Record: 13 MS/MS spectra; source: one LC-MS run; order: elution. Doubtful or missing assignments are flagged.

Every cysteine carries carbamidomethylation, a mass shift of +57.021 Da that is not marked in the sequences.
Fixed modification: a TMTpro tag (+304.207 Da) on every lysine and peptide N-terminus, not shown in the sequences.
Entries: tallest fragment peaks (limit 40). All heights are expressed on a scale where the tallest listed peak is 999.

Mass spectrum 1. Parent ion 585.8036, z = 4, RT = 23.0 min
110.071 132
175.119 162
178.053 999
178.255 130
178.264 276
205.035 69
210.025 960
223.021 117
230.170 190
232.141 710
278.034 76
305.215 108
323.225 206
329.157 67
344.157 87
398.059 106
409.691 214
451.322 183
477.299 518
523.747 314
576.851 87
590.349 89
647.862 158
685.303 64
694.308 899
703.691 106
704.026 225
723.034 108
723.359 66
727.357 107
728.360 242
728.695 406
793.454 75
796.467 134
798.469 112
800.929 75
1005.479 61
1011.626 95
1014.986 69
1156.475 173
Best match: TKDPEDLDREEGN(deam)GR (fairly high, 85%)
Calculated monoisotopic mass: 2339.1850 Da
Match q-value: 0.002
Ions assigned: 175.119 = y1, 232.141 = y2, 305.215 = cleaved tag, 329.157 = y3-H2O, 409.691 = y7^2, 477.299 = b3^2, 523.747 = y9^2, 590.349 = b5^2, 647.862 = b6^2, 685.303 = y12-H2O^2, 694.308 = y12^2, 703.691 = b13^3, 704.026 = b13^3 isotope

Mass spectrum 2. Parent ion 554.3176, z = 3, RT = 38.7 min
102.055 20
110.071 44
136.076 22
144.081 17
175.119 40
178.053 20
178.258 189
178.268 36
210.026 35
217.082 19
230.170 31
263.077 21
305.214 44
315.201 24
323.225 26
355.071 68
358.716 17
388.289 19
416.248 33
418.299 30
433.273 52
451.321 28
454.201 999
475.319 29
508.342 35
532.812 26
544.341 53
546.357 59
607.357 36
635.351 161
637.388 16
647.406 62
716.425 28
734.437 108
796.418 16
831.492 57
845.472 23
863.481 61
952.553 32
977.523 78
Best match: LGCPPPPEGK isolated at M+1 (high, 99%)
Calculated monoisotopic mass: 1658.9311 Da
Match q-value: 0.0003
Ions assigned: 102.055 = immonium E, 305.214 = cleaved tag, 358.716 = y4-H2O^2, 416.248 = y5^2, 418.299 = b1, 451.321 = y1, 475.319 = b2, 508.342 = y2, 607.357 = a3, 635.351 = b3, 637.388 = y3, 716.425 = y4-H2O, 734.437 = y4, 831.492 = y5

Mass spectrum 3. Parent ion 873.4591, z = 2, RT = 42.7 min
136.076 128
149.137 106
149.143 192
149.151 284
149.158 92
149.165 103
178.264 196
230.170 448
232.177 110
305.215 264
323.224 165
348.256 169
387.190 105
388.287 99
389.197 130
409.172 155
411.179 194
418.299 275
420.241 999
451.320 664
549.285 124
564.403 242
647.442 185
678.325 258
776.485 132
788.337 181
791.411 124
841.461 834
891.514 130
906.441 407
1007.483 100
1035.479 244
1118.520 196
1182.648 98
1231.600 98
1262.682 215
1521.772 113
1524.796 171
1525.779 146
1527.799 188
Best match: N(deam)EEIDEM(ox)IK (high, 99%)
Calculated monoisotopic mass: 1744.9050 Da
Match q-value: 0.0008
Ions assigned: 305.215 = cleaved tag, 420.241 = b1, 451.320 = y1, 549.285 = b2, 564.403 = y2, 647.442 = y3-CH4SO, 678.325 = b3, 776.485 = y4-CH4SO, 791.411 = b4, 841.461 = p-CH4SO^2, 891.514 = y5-CH4SO, 906.441 = b5, 1007.483 = a6, 1035.479 = b6, 1118.520 = b7-CH4SO, 1231.600 = b8-CH4SO, 1262.682 = y8-CH4SO

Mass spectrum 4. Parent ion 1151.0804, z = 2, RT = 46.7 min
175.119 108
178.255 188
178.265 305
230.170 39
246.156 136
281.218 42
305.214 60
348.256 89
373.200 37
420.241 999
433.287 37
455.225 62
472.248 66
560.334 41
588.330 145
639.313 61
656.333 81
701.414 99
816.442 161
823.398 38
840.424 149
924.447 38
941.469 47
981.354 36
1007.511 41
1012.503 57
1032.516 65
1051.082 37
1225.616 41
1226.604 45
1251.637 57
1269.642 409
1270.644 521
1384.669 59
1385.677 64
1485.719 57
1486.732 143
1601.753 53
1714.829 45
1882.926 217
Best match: DPALDTN(deam)GSLATPSPSPEAR (high, 99%)
Calculated monoisotopic mass: 2300.1457 Da
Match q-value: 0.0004
Ions assigned: 175.119 = y1, 246.156 = y2, 305.214 = cleaved tag, 420.241 = b1, 455.225 = y4-NH3, 472.248 = y4, 560.334 = a3, 588.330 = b3, 639.313 = y6-NH3, 656.333 = y6, 701.414 = b4, 816.442 = b5, 823.398 = y8-NH3, 840.424 = y8, 924.447 = y9-NH3, 941.469 = y9, 1012.503 = y10, 1032.516 = b7, 1251.637 = y13-H2O, 1269.642 = y13, 1270.644 = y13 isotope, 1384.669 = y14, 1385.677 = y14 isotope, 1485.719 = y15

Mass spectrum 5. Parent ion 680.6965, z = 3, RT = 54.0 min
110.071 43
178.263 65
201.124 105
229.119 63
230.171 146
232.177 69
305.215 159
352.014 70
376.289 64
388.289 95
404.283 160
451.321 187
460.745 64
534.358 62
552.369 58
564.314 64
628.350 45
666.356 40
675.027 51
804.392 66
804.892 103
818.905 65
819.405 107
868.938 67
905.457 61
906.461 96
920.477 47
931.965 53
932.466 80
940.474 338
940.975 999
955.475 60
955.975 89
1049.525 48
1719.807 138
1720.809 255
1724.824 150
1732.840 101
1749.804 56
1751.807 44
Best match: unassigned

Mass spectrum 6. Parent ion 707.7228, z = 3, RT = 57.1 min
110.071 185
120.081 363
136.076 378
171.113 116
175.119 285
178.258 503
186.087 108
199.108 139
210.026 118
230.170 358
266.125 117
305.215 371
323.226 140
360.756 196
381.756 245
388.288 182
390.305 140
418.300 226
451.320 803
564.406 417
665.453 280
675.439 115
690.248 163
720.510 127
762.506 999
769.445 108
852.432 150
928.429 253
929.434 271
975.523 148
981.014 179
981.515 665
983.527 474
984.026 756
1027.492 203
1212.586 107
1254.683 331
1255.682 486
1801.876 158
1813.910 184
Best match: LSYTQ(deam)QMEDLKR (very low, 25%) or LSYTQQ(deam)MEDLKR (very low, 20%)
Same sequence; the site is what is uncertain.
Ions assigned for the first candidate: 136.076 = immonium Y, 175.119 = y1, 305.215 = cleaved tag, 360.756 = y3^2, 390.305 = a1, 418.300 = b1, 720.510 = y3, 769.445 = b4, 852.432 = y11^2

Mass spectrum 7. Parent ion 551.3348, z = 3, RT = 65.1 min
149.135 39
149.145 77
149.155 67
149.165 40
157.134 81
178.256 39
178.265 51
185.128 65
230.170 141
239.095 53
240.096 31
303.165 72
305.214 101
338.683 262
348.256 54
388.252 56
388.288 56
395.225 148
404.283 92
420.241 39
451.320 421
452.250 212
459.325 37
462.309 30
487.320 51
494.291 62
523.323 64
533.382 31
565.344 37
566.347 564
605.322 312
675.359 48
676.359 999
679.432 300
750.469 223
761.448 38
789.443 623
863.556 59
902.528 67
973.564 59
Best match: N(deam)GQALLALDK (high, 99%)
Calculated monoisotopic mass: 1650.9802 Da
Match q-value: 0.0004
Ions assigned: 157.134 = internal-AL-CO, 185.128 = internal-AL, 305.214 = cleaved tag, 420.241 = b1, 451.320 = y1, 566.347 = y2, 605.322 = b3, 676.359 = b4, 679.432 = y3, 750.469 = y4, 761.448 = a5, 789.443 = b5, 863.556 = y5, 902.528 = b6, 973.564 = b7

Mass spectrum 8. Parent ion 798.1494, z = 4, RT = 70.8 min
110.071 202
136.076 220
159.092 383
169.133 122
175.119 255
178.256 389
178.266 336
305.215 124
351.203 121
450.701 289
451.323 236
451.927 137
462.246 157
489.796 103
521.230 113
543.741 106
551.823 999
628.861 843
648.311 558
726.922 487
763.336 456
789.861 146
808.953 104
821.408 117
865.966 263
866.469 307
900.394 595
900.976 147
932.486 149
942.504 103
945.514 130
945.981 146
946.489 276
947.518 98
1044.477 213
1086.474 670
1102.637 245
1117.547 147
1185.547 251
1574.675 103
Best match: KYSDPGPVYDCLVWHDGETWR isolated at M+1 (high, 99%)
Calculated monoisotopic mass: 3187.5683 Da
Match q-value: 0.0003
Ions assigned: 110.071 = immonium H, 136.076 = immonium Y, 159.092 = immonium W, 175.119 = y1, 305.215 = cleaved tag, 351.203 = internal-PGPV, 450.701 = y7^2, 462.246 = y3, 543.741 = y8^2, 551.823 = b4^2, 628.861 = b6^2, 648.311 = y5, 726.922 = b8^2, 763.336 = y6, 865.966 = b10^2, 866.469 = b10^2 isotope, 900.394 = y7, 945.981 = b11^2, 946.489 = b11^2 isotope, 1086.474 = y8, 1102.637 = b4, 1185.547 = y9

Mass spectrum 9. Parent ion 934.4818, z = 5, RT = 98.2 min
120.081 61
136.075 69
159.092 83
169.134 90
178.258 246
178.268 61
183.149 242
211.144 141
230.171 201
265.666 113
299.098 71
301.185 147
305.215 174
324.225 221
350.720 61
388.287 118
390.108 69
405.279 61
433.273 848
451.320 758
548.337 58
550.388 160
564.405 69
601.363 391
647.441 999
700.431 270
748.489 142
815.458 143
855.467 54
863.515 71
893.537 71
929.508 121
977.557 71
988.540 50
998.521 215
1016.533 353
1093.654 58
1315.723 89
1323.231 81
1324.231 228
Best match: QPAVDGGSPILGYFIDKCEVGTDTWSQCNDTPVK isolated at M+1 (fairly high, 90%)
Calculated monoisotopic mass: 4666.3505 Da
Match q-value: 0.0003
Ions assigned: 120.081 = immonium F, 136.075 = immonium Y, 159.092 = immonium W, 183.149 = internal-PI-CO, 211.144 = internal-PI, 305.215 = cleaved tag, 324.225 = y3^2, 390.108 = internal-CND, 405.279 = a1, 433.273 = b1, 451.320 = y1, 548.337 = internal-DK, 550.388 = y2, 601.363 = b3, 647.441 = y3, 700.431 = b4, 748.489 = y4, 815.458 = b5, 863.515 = y5, 929.508 = b7, 977.557 = y6, 988.540 = a8, 998.521 = b8-H2O, 1016.533 = b8

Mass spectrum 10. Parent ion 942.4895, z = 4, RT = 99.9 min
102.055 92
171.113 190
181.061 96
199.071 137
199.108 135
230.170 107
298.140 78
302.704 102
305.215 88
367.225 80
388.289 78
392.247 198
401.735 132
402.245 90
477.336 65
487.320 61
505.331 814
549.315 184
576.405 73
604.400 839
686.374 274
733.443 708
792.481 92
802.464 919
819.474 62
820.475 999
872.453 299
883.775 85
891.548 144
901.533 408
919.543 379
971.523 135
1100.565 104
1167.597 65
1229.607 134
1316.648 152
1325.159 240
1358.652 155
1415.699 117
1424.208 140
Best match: SLVESVPTPSMNKESNVEEEVWHFLRN isolated at M+1 (high, 98%)
Calculated monoisotopic mass: 3764.9329 Da
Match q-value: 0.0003
Ions assigned: 102.055 = immonium E, 171.113 = internal-PT-CO, 199.108 = internal-PT, 305.215 = cleaved tag, 392.247 = b1, 402.245 = y3, 477.336 = a2, 487.320 = b2-H2O, 505.331 = b2, 549.315 = y4, 576.405 = a3, 604.400 = b3, 686.374 = y5, 733.443 = b4, 792.481 = a5, 802.464 = b5-H2O, 820.475 = b5, 872.453 = y6, 883.775 = y19^3, 891.548 = a6, 901.533 = b6-H2O, 919.543 = b6, 971.523 = y7, 1100.565 = y8, 1167.597 = y16^2, 1229.607 = y9, 1316.648 = y19-NH3^2, 1325.159 = y19^2, 1358.652 = y10, 1415.699 = y21-NH3^2, 1424.208 = y21^2

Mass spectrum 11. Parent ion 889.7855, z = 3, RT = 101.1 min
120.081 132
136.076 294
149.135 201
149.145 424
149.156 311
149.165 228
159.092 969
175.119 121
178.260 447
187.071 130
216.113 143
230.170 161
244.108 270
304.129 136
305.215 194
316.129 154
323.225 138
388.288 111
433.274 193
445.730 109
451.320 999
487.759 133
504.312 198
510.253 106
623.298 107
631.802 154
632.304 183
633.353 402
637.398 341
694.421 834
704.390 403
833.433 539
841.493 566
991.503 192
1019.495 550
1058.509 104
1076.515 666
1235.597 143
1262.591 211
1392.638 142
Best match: QAEAEGEGWEYASLFGWK isolated at M+1 (high, 99%)
Calculated monoisotopic mass: 2665.3310 Da
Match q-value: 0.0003
Ions assigned: 120.081 = immonium F, 136.076 = immonium Y, 159.092 = immonium W, 187.071 = internal-EG, 216.113 = internal-GW-CO, 244.108 = internal-GW, 305.215 = cleaved tag, 316.129 = internal-WE, 433.274 = b1, 451.320 = y1, 504.312 = b2, 633.353 = b3, 637.398 = y2, 694.421 = y3, 704.390 = b4, 833.433 = b5, 841.493 = y4, 991.503 = a7, 1019.495 = b7, 1058.509 = b8-H2O, 1076.515 = b8, 1262.591 = b9

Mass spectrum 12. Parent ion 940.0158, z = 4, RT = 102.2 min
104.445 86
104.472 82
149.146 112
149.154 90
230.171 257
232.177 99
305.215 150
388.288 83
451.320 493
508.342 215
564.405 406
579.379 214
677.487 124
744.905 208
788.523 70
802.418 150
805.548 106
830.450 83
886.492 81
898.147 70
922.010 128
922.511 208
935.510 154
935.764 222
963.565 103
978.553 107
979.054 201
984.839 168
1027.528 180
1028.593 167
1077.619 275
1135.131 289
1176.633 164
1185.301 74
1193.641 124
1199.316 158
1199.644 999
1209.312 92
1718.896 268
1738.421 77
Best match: QVFSESKDEIALVLYGTDGTDNALAGK isolated at M+3 (low, 40%) or QVFSESKDEIALVLYGTDGTDN(deam)ALAGK isolated at M+2 (very low, 15%)
A deamidated peptide is hard to tell from a heavier isotope of the unmodified one.
Ions assigned for the first candidate: 305.215 = cleaved tag, 451.320 = y1, 508.342 = y2, 579.379 = y3, 886.492 = b10^2, 922.010 = b11^2, 922.511 = b11^2 isotope, 978.553 = b12^2, 979.054 = b12^2 isotope

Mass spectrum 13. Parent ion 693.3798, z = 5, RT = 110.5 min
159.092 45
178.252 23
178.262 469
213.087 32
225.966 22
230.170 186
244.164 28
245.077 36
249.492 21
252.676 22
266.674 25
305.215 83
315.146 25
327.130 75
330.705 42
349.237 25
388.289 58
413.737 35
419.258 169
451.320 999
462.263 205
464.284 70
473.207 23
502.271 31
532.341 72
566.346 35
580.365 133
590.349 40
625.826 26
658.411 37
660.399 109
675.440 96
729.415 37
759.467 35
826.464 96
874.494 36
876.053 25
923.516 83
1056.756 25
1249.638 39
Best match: NIQVDEANLLTWQGLIVPDNPPYDK isolated at M+2 (fairly high, 85%)
Calculated monoisotopic mass: 3459.8535 Da
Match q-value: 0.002
Ions assigned: 159.092 = immonium W, 213.087 = internal-PD, 245.077 = internal-DE, 305.215 = cleaved tag, 315.146 = internal-WQ, 327.130 = internal-PDN, 413.737 = y4^2, 419.258 = b1, 451.320 = y1, 462.263 = y5^2, 532.341 = b2, 566.346 = y2, 660.399 = b3, 729.415 = y3, 759.467 = b4, 826.464 = y4, 874.494 = b5, 923.516 = y5, 1249.638 = y8

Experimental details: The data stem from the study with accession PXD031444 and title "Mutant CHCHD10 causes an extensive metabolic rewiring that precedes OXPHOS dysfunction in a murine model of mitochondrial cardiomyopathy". Sample species: Mus musculus. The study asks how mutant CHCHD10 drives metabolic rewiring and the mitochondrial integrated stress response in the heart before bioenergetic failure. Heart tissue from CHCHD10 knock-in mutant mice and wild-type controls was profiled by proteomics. Recorded for this sample: material: heart. The digesting enzyme was trypsin. The mass spectrometer used was Orbitrap Fusion Lumos, with HCD as the fragmentation method.